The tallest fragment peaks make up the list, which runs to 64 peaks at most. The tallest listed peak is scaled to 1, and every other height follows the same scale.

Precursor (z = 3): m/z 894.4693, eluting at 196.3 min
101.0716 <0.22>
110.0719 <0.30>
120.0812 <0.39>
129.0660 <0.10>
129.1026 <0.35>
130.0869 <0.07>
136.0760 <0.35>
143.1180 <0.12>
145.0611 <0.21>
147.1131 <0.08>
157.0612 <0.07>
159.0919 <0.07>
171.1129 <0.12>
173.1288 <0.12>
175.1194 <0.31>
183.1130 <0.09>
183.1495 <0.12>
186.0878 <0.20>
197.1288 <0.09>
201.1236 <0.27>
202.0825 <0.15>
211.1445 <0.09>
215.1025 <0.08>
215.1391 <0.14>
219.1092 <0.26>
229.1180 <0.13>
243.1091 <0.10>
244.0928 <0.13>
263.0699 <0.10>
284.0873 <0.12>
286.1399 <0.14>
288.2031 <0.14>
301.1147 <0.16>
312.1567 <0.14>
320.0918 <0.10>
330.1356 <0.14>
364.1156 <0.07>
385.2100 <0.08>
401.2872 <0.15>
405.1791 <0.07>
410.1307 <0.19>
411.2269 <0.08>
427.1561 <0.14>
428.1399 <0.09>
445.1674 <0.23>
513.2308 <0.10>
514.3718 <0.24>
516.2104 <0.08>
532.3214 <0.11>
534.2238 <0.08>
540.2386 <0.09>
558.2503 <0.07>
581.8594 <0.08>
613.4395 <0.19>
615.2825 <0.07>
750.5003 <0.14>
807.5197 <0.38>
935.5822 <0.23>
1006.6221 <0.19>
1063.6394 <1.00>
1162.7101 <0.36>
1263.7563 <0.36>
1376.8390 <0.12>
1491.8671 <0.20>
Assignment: SGGQDLTM(+15.99)DGLVDLTVGAQGHVLLLR
Confidence in the match: confident
Other candidates: nothing close
Modifications: oxidation on M8 | Calculated monoisotopic mass: 2680.3854 Da | Mass error: +0.2 ppm | Explained intensity: 73% | Taxon: Homo sapiens | Measured neutral mass: 2680.386 Da | Residues whose order the peaks leave open: S1-G2, Q4-D5, T7-V12
Matched peaks: 101.0716 immonium Q; 110.0719 immonium H; 129.0660 internal-GA; 143.1180 internal-GL-28; 145.0611 b2; 171.1129 internal-GL; 173.1288 internal-TV-28; 175.1194 y1; 183.1130 internal-TV-18; 186.0878 internal-GQ; 197.1288 internal-LT-18; 201.1236 internal-TV; 202.0825 b3; 215.1025 internal-VD; 215.1391 internal-LT; 229.1180 internal-DL; 243.1091 internal-GGQ; 244.0928 internal-QD; 263.0699 internal-M(+15.99)D; 286.1399 internal-DGL; 288.2031 y2; 301.1147 internal-GQD; 320.0918 internal-M(+15.99)DG; 364.1156 internal-TM(+15.99)D; 385.2100 internal-DGLV; 401.2872 y3; 427.1561 b5-18; 428.1399 b5-17; 445.1674 b5; 514.3718 y4; 532.3214 y10^2+; 540.2386 b6-18; 558.2503 b6; 581.8594 y11^2+; 613.4395 y5; 750.5003 y6; 807.5197 y7; 935.5822 y8; 1006.6221 y9; 1063.6394 y10; 1162.7101 y11; 1263.7563 y12; 1376.8390 y13; 1491.8671 y14

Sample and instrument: The sample was taken from Homo sapiens. Peptides were fragmented with HCD.